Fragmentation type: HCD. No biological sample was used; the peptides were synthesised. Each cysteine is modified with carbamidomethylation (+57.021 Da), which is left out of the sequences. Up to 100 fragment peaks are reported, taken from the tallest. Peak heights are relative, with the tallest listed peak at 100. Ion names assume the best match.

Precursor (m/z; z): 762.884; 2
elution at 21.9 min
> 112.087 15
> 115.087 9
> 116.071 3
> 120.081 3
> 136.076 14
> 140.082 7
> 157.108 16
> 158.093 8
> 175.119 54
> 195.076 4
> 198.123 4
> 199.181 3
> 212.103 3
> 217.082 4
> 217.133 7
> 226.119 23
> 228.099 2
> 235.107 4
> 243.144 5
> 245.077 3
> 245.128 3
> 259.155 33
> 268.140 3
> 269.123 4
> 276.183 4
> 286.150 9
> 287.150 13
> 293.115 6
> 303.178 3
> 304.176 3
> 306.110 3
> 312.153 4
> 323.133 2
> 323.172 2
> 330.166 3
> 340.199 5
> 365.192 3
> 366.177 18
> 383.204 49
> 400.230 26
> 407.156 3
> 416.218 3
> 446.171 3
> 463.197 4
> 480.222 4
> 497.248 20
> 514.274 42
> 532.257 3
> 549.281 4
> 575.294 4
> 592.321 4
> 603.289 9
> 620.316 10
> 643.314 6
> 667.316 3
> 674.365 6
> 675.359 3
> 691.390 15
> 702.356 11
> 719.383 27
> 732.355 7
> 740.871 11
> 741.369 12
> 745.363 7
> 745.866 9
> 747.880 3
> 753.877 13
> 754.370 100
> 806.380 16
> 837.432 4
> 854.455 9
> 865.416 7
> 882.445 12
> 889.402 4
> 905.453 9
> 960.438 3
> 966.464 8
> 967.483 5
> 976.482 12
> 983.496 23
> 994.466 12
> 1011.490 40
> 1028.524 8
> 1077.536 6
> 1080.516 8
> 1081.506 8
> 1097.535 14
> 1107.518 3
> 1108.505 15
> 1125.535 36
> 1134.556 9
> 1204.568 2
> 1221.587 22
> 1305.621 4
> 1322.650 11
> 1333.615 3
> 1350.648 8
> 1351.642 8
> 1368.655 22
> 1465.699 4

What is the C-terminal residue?
Arginine [R].

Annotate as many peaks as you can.
imm. R-NH3 = 112.087; imm. F = 120.081; imm. Y = 136.076; y1-H2O = 157.108; y1-NH3 = 158.093; y1 = 175.119; int(PQ-CO) = 198.123; int(NP) = 212.103; int(PQ) = 226.119; int(FS) = 235.107; a2 = 276.183; y2-NH3 = 286.150; b2-NH3 = 287.150; int(YE) = 293.115; y2 = 303.178; b2 = 304.176; y3-NH3 = 383.204; y3 = 400.230; int(YEN) = 407.156; y4-NH3 = 497.248; y4 = 514.274; b5-NH3 = 532.257; b5 = 549.281; a6 = 592.321; b6-NH3 = 603.289; b6 = 620.316; y5 = 643.314; b12-NH3^2+ = 667.316; a7 = 691.390; b7-NH3 = 702.356; b7 = 719.383; p-H2O^2+ = 753.877; p-NH3^2+ = 754.370; y6 = 806.380; a8 = 854.455; b8-NH3 = 865.416; b8 = 882.445; y7 = 905.453; y8 = 976.482; a9 = 983.496; b9-NH3 = 994.466; b9 = 1011.490; y9 = 1077.536; a10 = 1097.535; b10-H2O = 1107.518; b10-NH3 = 1108.505; b10 = 1125.535; y10 = 1134.556; b11-H2O = 1204.568; y11 = 1221.587; a12 = 1322.650; b12-NH3 = 1333.615; b12 = 1350.648; b12 iso1 = 1351.642; y12 = 1368.655

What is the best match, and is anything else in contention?
RFSGTAVYENPQR [very strong, 99%]

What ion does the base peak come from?
m/z 754.370 is due to p-NH3^2+, that is, the whole peptide after loss of ammonia.

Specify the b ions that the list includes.
b2, b5, b6, b7, b8, b9, b10 and b12.

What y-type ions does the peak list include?
y1, y2, y3, y4, y5, y6, y7, y8, y9, y10, y11 and y12.